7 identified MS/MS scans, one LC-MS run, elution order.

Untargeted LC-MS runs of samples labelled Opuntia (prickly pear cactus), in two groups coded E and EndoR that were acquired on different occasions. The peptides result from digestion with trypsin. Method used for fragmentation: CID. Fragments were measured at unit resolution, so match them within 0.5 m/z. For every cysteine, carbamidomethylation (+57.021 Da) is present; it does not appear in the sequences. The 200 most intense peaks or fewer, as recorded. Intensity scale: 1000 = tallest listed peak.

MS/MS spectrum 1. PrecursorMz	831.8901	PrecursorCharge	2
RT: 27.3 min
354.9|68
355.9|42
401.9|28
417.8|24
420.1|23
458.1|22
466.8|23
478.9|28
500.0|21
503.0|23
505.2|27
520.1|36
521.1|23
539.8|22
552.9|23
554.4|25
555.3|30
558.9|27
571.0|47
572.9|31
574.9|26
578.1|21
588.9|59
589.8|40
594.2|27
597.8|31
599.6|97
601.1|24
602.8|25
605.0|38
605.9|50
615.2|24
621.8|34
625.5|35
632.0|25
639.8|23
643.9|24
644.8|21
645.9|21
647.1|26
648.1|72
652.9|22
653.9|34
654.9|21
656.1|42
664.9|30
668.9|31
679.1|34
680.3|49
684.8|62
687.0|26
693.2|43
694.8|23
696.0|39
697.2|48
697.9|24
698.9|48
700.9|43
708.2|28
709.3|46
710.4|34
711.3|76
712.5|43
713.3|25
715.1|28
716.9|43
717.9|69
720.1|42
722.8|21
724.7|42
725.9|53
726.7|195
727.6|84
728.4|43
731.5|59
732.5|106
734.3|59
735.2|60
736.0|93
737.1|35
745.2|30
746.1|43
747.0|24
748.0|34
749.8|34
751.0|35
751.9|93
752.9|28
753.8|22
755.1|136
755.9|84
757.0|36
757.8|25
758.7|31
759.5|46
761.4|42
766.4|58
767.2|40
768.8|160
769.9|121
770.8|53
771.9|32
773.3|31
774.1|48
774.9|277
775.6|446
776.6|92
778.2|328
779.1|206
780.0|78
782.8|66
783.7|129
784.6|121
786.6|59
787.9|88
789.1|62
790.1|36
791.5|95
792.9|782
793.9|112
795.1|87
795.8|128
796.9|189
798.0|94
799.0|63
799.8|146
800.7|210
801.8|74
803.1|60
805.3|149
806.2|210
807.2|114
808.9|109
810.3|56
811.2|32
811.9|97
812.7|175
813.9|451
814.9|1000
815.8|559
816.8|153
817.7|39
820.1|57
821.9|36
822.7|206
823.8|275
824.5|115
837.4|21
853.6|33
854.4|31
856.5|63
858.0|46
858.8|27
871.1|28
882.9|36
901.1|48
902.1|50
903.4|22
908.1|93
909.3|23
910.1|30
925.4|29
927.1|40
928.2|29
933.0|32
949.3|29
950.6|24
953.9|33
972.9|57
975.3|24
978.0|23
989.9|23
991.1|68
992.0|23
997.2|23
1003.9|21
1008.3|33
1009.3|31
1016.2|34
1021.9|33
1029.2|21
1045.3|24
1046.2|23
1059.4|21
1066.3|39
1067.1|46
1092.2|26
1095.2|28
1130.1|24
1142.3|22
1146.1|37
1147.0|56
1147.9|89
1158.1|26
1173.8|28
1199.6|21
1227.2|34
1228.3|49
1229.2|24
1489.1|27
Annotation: 505.2 [y4] | 755.1 [y6] | 726.7 [y13++] | 775.6 [y14++] | 791.5 [b8-H2O] | 822.7 [p-H2O++] | 755.9 [y6 isotope]
Peptide call: IPGTSDTHVSYSQDR - fairly confident, 90%
Calculated mass: 1661.7645 Da
Intensity explained: 8%
Order taken from the database: G3-V9, S10-Y11, S12-R15

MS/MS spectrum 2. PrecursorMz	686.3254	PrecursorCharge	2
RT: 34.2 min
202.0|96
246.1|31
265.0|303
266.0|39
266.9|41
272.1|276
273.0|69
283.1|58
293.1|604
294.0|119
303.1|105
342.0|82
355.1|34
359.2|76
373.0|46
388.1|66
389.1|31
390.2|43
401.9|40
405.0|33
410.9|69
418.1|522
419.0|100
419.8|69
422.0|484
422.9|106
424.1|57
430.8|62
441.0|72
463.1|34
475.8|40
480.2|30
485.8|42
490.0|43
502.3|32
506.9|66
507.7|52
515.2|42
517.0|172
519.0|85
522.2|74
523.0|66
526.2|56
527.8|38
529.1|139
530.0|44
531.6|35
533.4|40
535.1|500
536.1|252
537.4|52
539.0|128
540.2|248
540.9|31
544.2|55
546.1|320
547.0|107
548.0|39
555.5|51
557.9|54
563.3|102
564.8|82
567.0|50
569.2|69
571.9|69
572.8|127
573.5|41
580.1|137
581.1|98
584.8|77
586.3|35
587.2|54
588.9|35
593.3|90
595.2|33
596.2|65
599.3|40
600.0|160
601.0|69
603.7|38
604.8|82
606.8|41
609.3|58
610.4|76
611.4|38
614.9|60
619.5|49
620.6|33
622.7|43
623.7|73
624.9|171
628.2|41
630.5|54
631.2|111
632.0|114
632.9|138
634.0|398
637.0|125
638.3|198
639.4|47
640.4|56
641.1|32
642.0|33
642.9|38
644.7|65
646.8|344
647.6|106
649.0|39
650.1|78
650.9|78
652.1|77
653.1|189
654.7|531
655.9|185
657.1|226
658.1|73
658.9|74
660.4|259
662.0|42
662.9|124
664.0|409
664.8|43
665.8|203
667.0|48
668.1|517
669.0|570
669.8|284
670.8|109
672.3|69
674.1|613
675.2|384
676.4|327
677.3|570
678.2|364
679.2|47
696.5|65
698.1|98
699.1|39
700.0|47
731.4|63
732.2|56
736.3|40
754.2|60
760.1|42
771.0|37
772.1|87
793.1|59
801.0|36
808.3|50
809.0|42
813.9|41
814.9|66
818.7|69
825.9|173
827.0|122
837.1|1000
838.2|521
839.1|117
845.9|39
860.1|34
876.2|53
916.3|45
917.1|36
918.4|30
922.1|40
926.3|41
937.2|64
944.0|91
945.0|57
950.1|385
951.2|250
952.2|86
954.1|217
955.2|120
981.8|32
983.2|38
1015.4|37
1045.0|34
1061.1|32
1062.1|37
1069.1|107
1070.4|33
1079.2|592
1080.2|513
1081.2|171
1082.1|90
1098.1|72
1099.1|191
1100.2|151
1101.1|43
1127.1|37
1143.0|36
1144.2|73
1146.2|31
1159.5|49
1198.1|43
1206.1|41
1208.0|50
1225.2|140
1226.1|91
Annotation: 303.1 [y3] | 674.1 [y6] | 837.1 [y7] | 950.1 [y8] | 1079.2 [y9] | 540.2 [y9++] | 604.8 [y10++] | 293.1 [b2] | 422.0 [b3] | 535.1 [b4] | 698.1 [b5] | 1069.1 [b8] | 1225.2 [b10] | 657.1 [y6-NH3] | 517.0 [b4-H2O] | 937.2 [b7-H2O] | 265.0 [a2] | 677.3 [p-H2O++] | 422.9 [b3 isotope] | 658.1 [y6-NH3 isotope] | 699.1 [b5 isotope] | 838.2 [y7 isotope] | 951.2 [y8 isotope] | 1080.2 [y9 isotope] | 1226.1 [b10 isotope]
Peptide call: YEELYEQNGVK - confident, 99%
Calculated mass: 1370.6354 Da
Intensity explained: 32%
Order taken from the database: E6-N8, G9-V10

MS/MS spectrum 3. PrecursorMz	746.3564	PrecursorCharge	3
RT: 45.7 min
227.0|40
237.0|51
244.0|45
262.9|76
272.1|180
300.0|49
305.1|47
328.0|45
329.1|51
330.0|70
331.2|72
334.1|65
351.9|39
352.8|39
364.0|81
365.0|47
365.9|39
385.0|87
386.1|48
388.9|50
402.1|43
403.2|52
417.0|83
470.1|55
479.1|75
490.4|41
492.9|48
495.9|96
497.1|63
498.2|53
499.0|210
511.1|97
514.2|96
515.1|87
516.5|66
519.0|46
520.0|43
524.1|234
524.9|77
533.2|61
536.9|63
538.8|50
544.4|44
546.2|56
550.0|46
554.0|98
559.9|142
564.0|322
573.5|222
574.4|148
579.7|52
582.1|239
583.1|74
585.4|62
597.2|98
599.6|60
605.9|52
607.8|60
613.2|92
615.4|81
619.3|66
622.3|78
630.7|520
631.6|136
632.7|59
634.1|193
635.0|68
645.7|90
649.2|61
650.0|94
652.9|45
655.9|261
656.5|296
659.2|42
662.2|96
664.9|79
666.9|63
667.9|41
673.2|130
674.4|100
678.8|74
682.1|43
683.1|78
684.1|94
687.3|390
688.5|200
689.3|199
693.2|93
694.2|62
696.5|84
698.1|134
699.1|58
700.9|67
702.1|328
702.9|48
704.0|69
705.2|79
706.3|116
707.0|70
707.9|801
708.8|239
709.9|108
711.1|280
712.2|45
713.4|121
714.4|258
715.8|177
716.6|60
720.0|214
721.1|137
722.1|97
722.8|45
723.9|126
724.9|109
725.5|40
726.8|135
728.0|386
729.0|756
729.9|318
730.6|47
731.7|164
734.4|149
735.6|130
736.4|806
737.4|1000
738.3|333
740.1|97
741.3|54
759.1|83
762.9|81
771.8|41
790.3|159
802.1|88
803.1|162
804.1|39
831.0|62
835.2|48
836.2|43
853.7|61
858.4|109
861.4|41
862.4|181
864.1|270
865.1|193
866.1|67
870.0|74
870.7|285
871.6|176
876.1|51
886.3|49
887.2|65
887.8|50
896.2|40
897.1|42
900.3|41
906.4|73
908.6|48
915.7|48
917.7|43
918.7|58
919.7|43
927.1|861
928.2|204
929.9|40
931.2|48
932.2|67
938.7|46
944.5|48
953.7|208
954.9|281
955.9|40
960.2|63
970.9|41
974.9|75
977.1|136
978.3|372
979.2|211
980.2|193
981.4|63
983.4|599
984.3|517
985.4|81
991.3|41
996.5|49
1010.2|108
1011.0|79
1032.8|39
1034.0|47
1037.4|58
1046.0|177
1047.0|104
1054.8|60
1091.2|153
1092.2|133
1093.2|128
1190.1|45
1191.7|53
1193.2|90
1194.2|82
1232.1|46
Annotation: 331.2 [y3] | 533.2 [y5] | 870.7 [y15++] | 927.1 [y16++] | 983.4 [y17++] | 272.1 [b3] | 630.7 [b11++] | 687.3 [b12++] | 1046.0 [b19++]
Peptide call: DGVLICHHDVNLDDTSDIAK - confident, 99%
Calculated mass: 2236.0430 Da
Intensity explained: 12%
Order taken from the database: D1-V3, C6-N11, D13-T15, S16-D17, I18-A19

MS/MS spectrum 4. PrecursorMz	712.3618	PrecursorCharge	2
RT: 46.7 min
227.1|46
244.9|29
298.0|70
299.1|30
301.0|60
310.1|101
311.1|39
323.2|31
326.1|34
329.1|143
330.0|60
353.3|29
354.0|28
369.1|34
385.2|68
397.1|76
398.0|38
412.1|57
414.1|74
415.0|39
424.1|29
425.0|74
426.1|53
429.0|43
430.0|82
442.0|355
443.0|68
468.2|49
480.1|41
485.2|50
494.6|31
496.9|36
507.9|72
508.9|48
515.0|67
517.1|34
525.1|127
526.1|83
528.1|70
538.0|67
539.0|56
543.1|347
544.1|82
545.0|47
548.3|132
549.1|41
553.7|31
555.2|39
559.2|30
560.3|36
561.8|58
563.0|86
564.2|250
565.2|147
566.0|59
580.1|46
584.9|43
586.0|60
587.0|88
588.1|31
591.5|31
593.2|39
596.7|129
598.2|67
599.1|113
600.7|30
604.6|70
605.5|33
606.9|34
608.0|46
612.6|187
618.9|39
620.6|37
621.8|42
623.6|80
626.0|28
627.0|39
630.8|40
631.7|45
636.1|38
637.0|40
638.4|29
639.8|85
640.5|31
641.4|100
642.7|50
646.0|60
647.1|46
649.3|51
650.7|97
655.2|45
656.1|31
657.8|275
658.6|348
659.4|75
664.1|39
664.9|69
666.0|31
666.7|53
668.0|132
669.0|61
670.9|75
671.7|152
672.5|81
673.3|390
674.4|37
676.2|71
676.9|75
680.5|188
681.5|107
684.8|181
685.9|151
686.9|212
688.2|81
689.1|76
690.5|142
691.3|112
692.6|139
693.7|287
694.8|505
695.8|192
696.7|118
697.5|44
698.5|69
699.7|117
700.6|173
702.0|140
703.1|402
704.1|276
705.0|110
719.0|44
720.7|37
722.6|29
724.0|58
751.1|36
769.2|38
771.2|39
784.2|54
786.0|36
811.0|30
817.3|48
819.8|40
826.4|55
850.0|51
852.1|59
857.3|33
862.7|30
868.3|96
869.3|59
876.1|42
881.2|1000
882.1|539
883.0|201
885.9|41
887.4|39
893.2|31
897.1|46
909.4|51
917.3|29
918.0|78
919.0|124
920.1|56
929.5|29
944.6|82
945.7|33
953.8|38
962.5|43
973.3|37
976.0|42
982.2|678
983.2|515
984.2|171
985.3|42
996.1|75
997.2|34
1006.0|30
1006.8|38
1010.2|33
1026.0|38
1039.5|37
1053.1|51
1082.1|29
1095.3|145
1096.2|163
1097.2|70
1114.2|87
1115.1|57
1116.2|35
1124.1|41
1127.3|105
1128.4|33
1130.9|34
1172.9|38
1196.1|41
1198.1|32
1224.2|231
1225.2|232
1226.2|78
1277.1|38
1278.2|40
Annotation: 310.1 [y2] | 538.0 [y4] | 684.8 [y5] | 784.2 [y6] | 881.2 [y7] | 982.2 [y8] | 1095.3 [y9] | 548.3 [y9++] | 1224.2 [y10] | 612.6 [y10++] | 329.1 [b3] | 442.0 [b4] | 543.1 [b5] | 1114.2 [b10] | 525.1 [b5-H2O] | 868.3 [b8-H2O] | 1096.2 [b10-H2O] | 703.1 [p-H2O++] | 443.0 [b4 isotope] | 544.1 [b5 isotope] | 869.3 [b8-H2O isotope] | 882.1 [y7 isotope] | 983.2 [y8 isotope] | 1115.1 [b10 isotope]
Peptide call: AQEITPVM(+15.99)LDYK - confident, 99%
Calculated mass: 1422.7065 Da
Intensity explained: 31%
Order taken from the database: A1-Q2, L9-D10, Y11-K12

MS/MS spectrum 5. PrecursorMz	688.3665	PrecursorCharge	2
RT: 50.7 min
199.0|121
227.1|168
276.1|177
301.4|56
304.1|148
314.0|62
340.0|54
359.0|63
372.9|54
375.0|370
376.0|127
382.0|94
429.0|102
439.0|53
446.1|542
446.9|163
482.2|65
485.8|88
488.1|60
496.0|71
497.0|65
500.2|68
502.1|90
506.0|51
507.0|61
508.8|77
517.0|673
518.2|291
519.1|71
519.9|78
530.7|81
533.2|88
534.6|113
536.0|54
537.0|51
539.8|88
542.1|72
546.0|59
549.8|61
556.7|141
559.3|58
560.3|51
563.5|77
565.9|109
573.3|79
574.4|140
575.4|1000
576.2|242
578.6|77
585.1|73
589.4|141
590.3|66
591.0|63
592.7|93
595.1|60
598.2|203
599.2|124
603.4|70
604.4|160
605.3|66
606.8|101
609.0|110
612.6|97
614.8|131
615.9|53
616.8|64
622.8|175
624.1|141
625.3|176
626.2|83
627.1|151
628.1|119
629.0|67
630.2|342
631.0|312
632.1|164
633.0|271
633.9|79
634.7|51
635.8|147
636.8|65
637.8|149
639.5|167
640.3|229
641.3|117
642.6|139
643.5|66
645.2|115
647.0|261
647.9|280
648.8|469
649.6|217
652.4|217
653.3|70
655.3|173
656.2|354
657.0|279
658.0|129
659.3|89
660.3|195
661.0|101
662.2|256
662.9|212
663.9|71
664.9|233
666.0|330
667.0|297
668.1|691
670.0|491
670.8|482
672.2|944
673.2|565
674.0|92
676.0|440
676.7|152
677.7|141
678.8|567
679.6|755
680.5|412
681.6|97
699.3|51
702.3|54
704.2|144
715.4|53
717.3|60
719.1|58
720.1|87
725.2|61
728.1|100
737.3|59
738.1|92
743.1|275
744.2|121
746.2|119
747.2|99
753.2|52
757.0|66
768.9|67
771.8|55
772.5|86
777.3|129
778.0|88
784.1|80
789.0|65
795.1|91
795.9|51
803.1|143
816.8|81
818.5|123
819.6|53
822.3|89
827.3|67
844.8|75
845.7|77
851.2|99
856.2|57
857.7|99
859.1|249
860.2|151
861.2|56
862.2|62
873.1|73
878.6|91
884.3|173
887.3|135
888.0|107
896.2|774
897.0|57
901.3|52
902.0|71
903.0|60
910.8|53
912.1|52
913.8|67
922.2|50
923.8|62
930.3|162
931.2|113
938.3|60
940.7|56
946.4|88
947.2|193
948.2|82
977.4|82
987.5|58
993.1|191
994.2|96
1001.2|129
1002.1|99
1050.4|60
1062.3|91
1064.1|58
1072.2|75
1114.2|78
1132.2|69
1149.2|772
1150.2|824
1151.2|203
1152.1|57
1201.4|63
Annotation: 304.1 [y2] | 375.0 [y3] | 446.1 [y4] | 517.0 [y5] | 630.2 [y6] | 743.1 [y7] | 947.2 [y9] | 1062.3 [y10] | 1149.2 [y11] | 575.4 [y11++] | 227.1 [b2] | 314.0 [b3] | 429.0 [b4] | 746.2 [b7] | 1201.4 [b12] | 199.0 [a2] | 930.3 [b9 or y9-NH3] | 679.6 [p-H2O++] | 376.0 [y3 isotope] | 446.9 [y4 isotope] | 518.2 [y5 isotope] | 744.2 [y7 isotope] | 948.2 [y9 isotope]
Peptide call: IISDGM(+15.99)LLAAAER - confident, 99%
Calculated mass: 1374.7177 Da
Intensity explained: 22%
Order taken from the database: G5-M6

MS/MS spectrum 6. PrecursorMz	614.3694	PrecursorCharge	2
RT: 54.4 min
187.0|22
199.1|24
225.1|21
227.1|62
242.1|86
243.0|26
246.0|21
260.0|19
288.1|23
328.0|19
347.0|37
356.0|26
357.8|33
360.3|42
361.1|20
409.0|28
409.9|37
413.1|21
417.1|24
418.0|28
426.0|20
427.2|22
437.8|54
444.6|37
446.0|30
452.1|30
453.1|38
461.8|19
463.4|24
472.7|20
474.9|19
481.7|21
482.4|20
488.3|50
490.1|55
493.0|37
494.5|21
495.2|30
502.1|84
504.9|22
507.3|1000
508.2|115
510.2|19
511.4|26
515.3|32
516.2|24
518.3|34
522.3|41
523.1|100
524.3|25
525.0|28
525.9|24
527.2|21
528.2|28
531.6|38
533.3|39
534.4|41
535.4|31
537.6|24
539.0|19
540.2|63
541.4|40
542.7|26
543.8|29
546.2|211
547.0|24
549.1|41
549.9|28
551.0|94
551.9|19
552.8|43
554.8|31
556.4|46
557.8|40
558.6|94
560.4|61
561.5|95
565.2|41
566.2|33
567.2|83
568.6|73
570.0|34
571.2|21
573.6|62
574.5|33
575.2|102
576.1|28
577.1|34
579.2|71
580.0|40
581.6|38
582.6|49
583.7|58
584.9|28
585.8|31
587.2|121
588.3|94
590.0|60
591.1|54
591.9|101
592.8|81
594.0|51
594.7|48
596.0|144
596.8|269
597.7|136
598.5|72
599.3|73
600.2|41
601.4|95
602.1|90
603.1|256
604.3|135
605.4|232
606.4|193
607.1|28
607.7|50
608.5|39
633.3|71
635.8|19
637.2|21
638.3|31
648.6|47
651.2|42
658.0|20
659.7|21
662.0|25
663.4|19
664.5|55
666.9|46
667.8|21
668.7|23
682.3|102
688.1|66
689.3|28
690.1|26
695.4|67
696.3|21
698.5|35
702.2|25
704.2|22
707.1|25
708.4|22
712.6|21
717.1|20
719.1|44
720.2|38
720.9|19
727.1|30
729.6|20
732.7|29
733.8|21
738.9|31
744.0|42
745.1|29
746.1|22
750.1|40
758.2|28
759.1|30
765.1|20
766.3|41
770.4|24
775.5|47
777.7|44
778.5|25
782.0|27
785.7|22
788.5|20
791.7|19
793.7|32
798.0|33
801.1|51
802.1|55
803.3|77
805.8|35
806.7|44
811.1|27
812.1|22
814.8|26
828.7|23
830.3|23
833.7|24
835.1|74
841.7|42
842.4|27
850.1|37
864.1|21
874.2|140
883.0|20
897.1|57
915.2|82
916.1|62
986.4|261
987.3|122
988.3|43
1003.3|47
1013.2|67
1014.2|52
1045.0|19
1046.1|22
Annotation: 246.0 [y2] | 575.2 [y5] | 986.4 [y9] | 242.1 [b2] | 427.2 [b4] | 540.2 [b5] | 523.1 [b5-NH3] | 605.4 [p-H2O++] | 524.3 [b5-NH3 isotope] | 576.1 [y5 isotope] | 987.3 [y9 isotope]
Peptide call: LQANLLEVTVK - fairly confident, 90%
Calculated mass: 1226.7234 Da
Intensity explained: 10%
Order taken from the database: L1-Q2, A3-N4, E7-T9, V10-K11

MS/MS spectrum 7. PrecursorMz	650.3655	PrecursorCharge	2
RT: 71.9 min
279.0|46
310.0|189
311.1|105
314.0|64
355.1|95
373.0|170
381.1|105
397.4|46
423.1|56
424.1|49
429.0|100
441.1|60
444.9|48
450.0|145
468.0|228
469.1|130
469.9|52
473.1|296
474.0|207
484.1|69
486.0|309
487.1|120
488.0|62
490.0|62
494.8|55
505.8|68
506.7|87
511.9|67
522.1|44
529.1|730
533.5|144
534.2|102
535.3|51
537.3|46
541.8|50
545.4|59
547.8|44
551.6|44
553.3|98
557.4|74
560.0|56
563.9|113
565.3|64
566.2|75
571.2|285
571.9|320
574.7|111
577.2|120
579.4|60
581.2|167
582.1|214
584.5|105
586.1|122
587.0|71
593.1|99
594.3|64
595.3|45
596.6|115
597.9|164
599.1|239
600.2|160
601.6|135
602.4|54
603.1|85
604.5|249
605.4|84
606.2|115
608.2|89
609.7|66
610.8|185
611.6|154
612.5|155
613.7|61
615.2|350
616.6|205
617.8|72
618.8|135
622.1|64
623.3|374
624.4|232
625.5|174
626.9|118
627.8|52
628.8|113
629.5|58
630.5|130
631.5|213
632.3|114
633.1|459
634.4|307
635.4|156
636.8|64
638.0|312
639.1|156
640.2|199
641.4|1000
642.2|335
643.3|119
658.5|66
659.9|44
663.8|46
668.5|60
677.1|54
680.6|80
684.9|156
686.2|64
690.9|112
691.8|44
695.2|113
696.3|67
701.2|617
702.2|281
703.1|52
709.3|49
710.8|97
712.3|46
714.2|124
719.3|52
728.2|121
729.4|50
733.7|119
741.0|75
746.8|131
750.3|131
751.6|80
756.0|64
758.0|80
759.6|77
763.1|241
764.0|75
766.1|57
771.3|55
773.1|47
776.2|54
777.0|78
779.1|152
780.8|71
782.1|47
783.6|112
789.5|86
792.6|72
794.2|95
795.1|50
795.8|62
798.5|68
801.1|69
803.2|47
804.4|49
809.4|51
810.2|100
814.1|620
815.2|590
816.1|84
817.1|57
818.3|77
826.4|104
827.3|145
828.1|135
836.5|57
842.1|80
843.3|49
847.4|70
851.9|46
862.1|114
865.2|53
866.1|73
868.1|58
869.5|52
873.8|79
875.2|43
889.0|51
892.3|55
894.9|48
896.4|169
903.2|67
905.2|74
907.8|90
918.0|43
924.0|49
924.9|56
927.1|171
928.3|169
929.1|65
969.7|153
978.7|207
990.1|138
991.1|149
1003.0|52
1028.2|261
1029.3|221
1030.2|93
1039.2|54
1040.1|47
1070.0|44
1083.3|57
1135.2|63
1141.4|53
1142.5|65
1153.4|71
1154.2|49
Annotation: 310.0 [y2] | 473.1 [y3] | 586.1 [y4] | 701.2 [y5] | 814.1 [y6] | 927.1 [y7] | 1028.2 [y8] | 373.0 [b4] | 486.0 [b5] | 599.1 [b6] | 714.2 [b7] | 827.3 [b8] | 1153.4 [b10] | 355.1 [b4-H2O] | 468.0 [b5-H2O] | 581.2 [b6-H2O] | 641.4 [p-H2O++] | 487.1 [b5 isotope] | 702.2 [y5 isotope] | 1154.2 [b10 isotope]
Peptide call: SALTLLDIYYK - confident, 99%
Calculated mass: 1298.7122 Da
Intensity explained: 21%
Order taken from the database: S1-L3